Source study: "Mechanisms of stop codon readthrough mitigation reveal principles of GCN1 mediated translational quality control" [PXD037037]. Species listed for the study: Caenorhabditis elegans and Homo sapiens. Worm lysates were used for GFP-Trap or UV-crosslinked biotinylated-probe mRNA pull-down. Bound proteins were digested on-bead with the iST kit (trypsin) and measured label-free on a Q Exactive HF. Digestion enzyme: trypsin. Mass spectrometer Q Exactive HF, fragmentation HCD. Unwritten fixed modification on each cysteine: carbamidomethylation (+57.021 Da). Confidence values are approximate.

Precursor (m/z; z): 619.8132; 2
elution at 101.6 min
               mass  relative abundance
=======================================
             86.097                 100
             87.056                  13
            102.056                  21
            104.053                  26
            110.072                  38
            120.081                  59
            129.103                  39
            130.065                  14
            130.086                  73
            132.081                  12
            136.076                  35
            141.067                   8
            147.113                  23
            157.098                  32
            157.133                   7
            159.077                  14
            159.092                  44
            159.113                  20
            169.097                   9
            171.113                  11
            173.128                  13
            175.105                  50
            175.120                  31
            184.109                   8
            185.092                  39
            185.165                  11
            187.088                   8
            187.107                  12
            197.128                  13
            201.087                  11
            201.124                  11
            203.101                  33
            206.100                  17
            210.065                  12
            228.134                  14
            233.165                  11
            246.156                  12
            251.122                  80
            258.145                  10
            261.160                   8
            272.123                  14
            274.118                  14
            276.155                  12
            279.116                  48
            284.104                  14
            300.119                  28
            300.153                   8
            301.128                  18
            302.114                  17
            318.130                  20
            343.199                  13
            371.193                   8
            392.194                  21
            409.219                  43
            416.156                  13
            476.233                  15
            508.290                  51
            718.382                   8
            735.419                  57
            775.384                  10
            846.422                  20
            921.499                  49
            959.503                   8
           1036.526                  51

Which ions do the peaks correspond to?
175.12	y1 +R
246.16	y2 +A
409.22	y3 +Y
508.29	y4 +V
735.42	y6 +NL
921.50	y7 +W
1036.53	y8 +D
203.10	b2 +TT
318.13	b3 +D
392.19	y3-NH3
718.38	y6-NH3
185.09	b2-H2O
300.12	b3-H2O
228.13	NL internal
274.12	DW-CO internal
302.11	DW internal
416.16	DWN internal
86.10	Imm-L/I
87.06	Imm-N
136.08	Imm-Y
159.09	Imm-W

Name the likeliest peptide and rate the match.
TTDWNLVYAR - very high

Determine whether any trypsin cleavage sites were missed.
No, none.

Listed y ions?
y1, y2, y3, y4, y6, y7 and y8.

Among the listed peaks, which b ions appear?
b2 and b3.